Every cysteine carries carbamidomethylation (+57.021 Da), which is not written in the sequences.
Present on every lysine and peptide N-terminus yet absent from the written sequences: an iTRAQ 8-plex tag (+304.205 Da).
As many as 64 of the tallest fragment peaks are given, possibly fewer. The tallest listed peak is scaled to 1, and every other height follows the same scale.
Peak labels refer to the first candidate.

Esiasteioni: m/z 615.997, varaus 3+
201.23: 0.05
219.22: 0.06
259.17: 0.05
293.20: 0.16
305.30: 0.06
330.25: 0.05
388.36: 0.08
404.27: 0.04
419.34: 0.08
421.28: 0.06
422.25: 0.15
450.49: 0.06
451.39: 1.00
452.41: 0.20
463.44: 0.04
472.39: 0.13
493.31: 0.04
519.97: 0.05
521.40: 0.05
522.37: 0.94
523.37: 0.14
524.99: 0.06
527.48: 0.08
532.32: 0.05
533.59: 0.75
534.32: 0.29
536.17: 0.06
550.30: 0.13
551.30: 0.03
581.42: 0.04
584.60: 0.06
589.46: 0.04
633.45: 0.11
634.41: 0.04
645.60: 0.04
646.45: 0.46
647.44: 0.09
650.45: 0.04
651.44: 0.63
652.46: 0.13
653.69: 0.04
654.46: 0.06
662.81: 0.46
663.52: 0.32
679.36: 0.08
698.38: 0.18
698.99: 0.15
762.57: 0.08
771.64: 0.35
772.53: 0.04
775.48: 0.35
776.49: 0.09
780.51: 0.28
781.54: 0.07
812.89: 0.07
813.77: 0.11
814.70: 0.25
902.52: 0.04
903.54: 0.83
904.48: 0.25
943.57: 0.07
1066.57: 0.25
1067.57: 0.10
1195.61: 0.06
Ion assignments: 388.36 is b4++ | 419.34 is b1+ | 451.39 is y1+ | 463.44 is y5-H2O++ | 472.39 is y5++ | 522.37 is y2+ | 523.37 is y2+ isotope | 524.99 is b6-H2O++ | 527.48 is y6-H2O++ | 533.59 is b6++ | 589.46 is b7-H2O++ | 633.45 is y3-H2O+ | 646.45 is b3+ | 647.44 is b3+ isotope | 651.44 is y3+ | 652.46 is y3+ isotope | 662.81 is b8++ | 698.38 is b9++ | 762.57 is y4-H2O+ | 775.48 is b4+ | 776.49 is b4+ isotope | 780.51 is y4+ | 781.54 is y4+ isotope | 903.54 is b5+ | 904.48 is b5+ isotope | 943.57 is y5+ | 1066.57 is b6+ | 1067.57 is b6+ isotope | 1195.61 is b7+
Sequence: NNIEQYEEAK, probability 0.99
Calculated mass: 1844.9730 Da | Matched intensity: 70% | Cleavages seen: 8 of 9 | Protein match: Sterile alpha motif domain containing 9 (Samd9, A0A0G2JVW6) | Residues the ladder does not order: N2-I3

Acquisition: The sample material stems from Rattus rattus. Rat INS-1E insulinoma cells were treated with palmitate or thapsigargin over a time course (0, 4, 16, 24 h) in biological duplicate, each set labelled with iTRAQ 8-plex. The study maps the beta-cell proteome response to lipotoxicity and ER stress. The sample: material: INS-1E insulinoma cells; strain: INS-1E. The digest was prepared with trypsin. Instrument = LTQ Orbitrap Velos; fragmentation = CID. Fragments were measured at unit resolution, so match them within 0.5 m/z.